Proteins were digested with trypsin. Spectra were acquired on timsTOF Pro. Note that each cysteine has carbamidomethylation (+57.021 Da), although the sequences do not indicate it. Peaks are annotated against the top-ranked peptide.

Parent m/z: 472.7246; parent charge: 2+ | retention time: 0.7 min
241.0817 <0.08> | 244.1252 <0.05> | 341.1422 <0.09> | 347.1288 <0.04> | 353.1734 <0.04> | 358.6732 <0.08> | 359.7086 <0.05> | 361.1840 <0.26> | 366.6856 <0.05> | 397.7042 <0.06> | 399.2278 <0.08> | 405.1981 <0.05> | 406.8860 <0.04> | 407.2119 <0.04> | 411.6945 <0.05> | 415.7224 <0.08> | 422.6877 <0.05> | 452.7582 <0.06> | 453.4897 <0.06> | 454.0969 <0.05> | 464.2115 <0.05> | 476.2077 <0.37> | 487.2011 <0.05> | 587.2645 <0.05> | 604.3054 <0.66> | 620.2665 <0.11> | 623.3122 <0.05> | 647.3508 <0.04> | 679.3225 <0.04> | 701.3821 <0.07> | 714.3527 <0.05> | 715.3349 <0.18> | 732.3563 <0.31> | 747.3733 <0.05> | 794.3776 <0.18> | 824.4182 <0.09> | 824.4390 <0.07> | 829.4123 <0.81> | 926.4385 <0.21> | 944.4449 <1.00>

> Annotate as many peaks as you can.
361.1840: y3 | 476.2077: y4 | 604.3054: y5 | 732.3563: y6 | 366.6856: y6^2 | 829.4123: y7 | 341.1422: b3 | 714.3527: y6-H2O | 715.3349: y6-NH3 | 464.2115: precursor-NH3^2 | 944.4449: precursor

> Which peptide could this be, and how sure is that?
DPQKDADR
Confidence in the match: very high, 99%
Runners-up: none close

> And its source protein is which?
Ubiquinol-cytochrome c reductase iron-sulfur subunit (CCNA_00505, A0A0H3C5K1), residues 104 to 111.